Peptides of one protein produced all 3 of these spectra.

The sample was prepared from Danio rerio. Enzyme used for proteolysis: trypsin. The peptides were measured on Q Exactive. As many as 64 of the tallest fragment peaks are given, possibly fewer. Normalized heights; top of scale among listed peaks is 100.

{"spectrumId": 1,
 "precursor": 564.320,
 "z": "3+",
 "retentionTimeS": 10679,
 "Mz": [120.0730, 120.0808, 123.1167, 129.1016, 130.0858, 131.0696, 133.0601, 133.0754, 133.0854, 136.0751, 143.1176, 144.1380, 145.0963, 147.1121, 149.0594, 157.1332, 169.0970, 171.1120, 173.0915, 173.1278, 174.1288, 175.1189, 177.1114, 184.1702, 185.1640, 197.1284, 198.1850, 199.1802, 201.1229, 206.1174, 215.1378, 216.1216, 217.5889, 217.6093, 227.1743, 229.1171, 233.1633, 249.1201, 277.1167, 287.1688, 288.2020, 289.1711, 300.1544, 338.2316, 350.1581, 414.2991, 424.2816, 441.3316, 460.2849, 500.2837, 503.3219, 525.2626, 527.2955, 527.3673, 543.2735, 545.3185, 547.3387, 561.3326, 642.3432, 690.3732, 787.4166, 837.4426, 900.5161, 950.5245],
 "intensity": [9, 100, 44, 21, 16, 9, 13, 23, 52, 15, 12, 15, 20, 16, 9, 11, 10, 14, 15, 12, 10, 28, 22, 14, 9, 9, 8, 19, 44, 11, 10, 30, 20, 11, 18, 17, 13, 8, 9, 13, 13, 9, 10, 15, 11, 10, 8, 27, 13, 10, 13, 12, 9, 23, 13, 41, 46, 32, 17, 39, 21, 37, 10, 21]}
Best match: TAADLAVVLFETATLR
Reliability: almost certain
Assignments:
* 120.0808 = immonium F
* 145.0963 = a2
* 173.0915 = b2
* 175.1189 = y1
* 288.2020 = y2
* 300.1544 = ADL internal
* 460.2849 = y4
* 525.2626 = b6-H2O
* 543.2735 = b6
* 561.3326 = y5
* 642.3432 = b7
* 690.3732 = y6
* 837.4426 = y7
* 950.5245 = y8

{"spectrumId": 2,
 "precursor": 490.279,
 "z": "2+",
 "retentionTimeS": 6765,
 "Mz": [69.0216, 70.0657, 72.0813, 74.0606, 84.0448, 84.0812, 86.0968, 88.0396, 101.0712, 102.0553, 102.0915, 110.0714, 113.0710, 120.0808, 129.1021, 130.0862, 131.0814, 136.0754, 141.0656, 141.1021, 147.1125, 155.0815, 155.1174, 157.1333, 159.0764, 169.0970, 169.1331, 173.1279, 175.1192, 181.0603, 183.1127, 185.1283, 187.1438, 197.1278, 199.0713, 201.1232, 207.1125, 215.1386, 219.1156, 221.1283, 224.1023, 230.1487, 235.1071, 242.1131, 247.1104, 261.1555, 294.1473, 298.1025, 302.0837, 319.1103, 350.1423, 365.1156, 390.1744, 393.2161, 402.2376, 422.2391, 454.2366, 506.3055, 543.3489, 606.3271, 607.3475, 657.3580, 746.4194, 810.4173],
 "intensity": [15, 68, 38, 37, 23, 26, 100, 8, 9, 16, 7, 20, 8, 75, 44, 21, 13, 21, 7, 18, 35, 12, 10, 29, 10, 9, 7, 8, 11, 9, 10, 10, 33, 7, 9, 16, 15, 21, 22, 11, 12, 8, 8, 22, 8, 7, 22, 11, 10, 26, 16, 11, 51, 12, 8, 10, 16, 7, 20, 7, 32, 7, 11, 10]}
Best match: GTTITLVM[Oxidation]K
Reliability: almost certain
Assignments:
* 72.0813 = immonium V
* 74.0606 = immonium T
* 84.0812 = immonium K-NH3
* 86.0968 = immonium L/I
* 129.1021 = y1-H2O
* 130.0862 = y1-NH3
* 131.0814 = a2
* 141.0656 = b2-H2O
* 147.1125 = y1
* 159.0764 = b2
* 230.1487 = y2-CH4SO
* 242.1131 = b3-H2O
* 294.1473 = y2
* 393.2161 = y3
* 402.2376 = y7-H2O^2
* 506.3055 = y4
* 543.3489 = y5-CH4SO
* 607.3475 = y5

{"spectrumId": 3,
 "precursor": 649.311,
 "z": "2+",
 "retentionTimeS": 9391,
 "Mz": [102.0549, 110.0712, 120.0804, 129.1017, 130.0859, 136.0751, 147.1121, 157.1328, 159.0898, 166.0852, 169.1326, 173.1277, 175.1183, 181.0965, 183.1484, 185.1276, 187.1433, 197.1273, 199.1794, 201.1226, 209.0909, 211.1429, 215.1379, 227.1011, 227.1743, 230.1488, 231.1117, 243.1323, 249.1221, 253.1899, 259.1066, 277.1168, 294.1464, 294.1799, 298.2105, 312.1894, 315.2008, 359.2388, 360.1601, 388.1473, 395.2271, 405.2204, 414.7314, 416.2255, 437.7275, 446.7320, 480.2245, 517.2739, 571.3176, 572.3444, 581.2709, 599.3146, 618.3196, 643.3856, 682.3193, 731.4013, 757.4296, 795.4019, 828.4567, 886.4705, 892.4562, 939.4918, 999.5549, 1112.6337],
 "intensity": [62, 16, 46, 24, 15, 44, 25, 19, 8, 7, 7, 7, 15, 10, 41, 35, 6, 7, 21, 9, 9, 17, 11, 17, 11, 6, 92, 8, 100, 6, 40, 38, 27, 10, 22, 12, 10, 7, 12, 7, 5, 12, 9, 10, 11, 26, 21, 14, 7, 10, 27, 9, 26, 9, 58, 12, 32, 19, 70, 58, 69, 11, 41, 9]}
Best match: EFEPLTTWM[Oxidation]K
Reliability: almost certain
Assignments:
* 102.0549 = a1
* 120.0804 = immonium F
* 129.1017 = y1-H2O
* 130.0859 = y1-NH3
* 147.1121 = y1
* 159.0898 = immonium W
* 183.1484 = PL-CO internal
* 187.1433 = LT-CO internal
* 197.1273 = LT-H2O internal
* 209.0909 = EP-H2O internal
* 211.1429 = PL internal
* 215.1379 = LT internal
* 227.1011 = EP internal
* 230.1488 = y2-CH4SO
* 249.1221 = a2
* 259.1066 = b2-H2O
* 277.1168 = b2
* 294.1464 = y2
* 294.1799 = PLT-H2O internal
* 312.1894 = PLT internal
* 388.1473 = b3-H2O
* 414.7314 = y7-CH4SO^2
* 416.2255 = y3-CH4SO
* 437.7275 = y7-H2O^2
* 446.7320 = y7^2
* 480.2245 = y3
* 517.2739 = y4-CH4SO
* 581.2709 = y4
* 599.3146 = PLTTW internal
* 618.3196 = y5-CH4SO
* 682.3193 = y5
* 731.4013 = y6-CH4SO
* 795.4019 = y6
* 828.4567 = y7-CH4SO
* 892.4562 = y7

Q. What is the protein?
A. Endoplasmin (hsp90b1, Q7T3L3).

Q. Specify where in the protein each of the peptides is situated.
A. GTTITLVMK (244-252), EFEPLTTWMK (614-623), TAADLAVVLFETATLR (709-724).

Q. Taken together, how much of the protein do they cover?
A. Sequence coverage is 4% (35 of 793 residues).